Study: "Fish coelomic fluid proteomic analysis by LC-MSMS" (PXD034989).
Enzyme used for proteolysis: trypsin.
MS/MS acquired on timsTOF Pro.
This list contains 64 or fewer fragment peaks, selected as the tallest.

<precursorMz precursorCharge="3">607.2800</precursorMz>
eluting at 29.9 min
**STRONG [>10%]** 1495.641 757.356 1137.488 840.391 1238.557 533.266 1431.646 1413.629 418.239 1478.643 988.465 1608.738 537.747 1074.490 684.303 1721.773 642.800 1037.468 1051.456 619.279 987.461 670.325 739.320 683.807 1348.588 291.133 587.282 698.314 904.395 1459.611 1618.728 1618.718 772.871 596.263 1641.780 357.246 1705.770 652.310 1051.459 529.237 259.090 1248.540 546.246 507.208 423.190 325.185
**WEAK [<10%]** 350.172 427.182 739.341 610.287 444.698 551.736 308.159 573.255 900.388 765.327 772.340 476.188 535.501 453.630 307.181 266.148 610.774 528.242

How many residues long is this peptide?
It contains 15 residues.

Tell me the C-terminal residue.
The residue is arginine (R).

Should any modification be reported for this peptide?
Yes. Mods: oxidation on M9.

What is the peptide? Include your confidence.
1. NPIEEVSFM[Oxidation]SHDKDR	secure, 99%

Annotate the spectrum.
307.181 is b3-18, 308.159 is b3-17, 325.185 is b3, 418.239 is y3, 533.266 is y4, 587.282 is y10-64^2, 610.287 is y10-18^2, 610.774 is y10-17^2, 619.279 is y10^2, 652.310 is y5-18, 670.325 is y5, 683.807 is y11^2, 684.303 is y11^2 iso1, 739.320 is y12-18^2, 739.341 is y6-18, 757.356 is y6, 840.391 is y7-64, 904.395 is y7, 987.461 is y8-64, 988.465 is y8-64 iso1, 1051.459 is y8, 1074.490 is y9-64, 1348.588 is y11-18, 1431.646 is y12-64, 1495.641 is y12, 1608.738 is y13, 1641.780 is y14-64, 1705.770 is y14

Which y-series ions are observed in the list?
y3, y4, y5, y6, y7, y8, y10, y11, y12, y13 and y14.

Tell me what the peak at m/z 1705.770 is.
You are looking at y14 at m/z 1705.770, which corresponds to the last 14 residues (PIEEVSFMSHDKDR), charge 1+.